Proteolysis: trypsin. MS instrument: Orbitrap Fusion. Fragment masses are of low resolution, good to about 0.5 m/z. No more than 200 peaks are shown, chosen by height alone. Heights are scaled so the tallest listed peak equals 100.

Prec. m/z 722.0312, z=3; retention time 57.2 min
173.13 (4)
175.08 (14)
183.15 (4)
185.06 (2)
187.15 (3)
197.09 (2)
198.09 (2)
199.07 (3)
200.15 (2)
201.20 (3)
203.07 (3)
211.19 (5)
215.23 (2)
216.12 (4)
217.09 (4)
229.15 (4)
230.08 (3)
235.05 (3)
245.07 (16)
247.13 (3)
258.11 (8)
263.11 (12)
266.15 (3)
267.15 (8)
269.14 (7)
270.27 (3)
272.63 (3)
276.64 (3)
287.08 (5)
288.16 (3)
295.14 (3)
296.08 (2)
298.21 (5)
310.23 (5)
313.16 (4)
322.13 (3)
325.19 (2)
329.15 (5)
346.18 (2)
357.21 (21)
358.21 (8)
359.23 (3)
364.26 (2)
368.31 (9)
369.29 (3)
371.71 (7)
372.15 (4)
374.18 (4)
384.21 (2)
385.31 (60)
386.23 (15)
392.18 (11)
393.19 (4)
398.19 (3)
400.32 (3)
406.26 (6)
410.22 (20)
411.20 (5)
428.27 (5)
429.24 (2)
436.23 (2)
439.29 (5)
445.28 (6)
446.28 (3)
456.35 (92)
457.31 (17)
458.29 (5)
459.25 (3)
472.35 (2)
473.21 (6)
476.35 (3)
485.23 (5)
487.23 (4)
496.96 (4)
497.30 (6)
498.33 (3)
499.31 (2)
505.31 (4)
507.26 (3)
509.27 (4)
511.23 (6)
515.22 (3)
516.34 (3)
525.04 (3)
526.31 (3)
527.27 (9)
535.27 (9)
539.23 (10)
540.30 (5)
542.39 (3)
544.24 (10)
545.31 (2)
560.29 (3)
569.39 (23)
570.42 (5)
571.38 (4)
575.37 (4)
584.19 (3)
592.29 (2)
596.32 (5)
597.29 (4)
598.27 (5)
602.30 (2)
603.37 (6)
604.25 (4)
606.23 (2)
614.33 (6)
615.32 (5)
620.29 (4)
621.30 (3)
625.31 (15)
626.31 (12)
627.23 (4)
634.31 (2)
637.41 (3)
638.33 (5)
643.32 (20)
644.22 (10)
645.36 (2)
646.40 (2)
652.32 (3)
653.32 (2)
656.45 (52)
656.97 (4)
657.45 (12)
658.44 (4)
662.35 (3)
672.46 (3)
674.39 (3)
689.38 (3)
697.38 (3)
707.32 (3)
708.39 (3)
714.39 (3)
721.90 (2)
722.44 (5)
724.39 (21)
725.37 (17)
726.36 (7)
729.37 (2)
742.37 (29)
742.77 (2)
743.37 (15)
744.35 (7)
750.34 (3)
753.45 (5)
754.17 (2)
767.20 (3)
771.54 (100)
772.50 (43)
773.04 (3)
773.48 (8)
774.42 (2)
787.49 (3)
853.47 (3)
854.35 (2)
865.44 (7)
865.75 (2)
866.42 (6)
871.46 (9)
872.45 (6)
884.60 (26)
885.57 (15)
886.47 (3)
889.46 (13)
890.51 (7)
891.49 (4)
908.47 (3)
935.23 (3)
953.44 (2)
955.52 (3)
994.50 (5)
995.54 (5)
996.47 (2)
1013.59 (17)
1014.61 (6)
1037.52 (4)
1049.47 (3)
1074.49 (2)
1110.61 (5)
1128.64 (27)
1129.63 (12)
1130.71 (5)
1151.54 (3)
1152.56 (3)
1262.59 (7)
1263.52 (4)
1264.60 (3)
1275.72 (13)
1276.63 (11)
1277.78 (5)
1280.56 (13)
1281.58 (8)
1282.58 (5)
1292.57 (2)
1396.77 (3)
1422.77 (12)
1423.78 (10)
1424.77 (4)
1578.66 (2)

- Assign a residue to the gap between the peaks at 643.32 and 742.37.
  A difference of 99.05 is observed; it matches valine (V), residue mass 99.07.

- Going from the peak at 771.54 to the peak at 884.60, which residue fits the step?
  Gap 113.06: leucine or isoleucine (L/I), residue mass 113.08.

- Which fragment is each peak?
  175.08 (y1) | 385.31 (y3) | 456.35 (y4) | 569.39 (y5) | 656.45 (y6) | 771.54 (y7) | 884.60 (y8) | 1013.59 (y9) | 1128.64 (y10) | 1275.72 (y11) | 1422.77 (y12) | 216.12 (b2) | 287.08 (b3) | 384.21 (b4) | 544.24 (b5) | 643.32 (b6) | 742.37 (b7) | 889.46 (b8) | 1151.54 (b10) | 1280.56 (b11) | 368.31 (y3-NH3) | 527.27 (b5-NH3) | 625.31 (b6-H2O) | 724.39 (b7-H2O) | 871.46 (b8-H2O) | 369.29 (y3-NH3 M+1) | 386.23 (y3 M+1) | 457.31 (y4 M+1) | 545.31 (b5 M+1) | 570.42 (y5 M+1) | 644.22 (b6 M+1) | 772.50 (y7 M+1) | 885.57 (y8 M+1) | 1014.61 (y9 M+1) | 1129.63 (y10 M+1) | 1276.63 (y11 M+1) | 1281.58 (b11 M+1) | 1423.78 (y12 M+1)

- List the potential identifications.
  {"QSAPC[Carbamidomethyl]VVFFDEIDSIAPIR": "firm, 99%"}

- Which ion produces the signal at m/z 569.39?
  The m/z 569.39 peak is y5, meaning the last 5 residues (IAPIR), charge 1+.

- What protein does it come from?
  AAA family ATPase, CDC48 subfamily (Nmar_0101, A9A140), residues 541 to 559.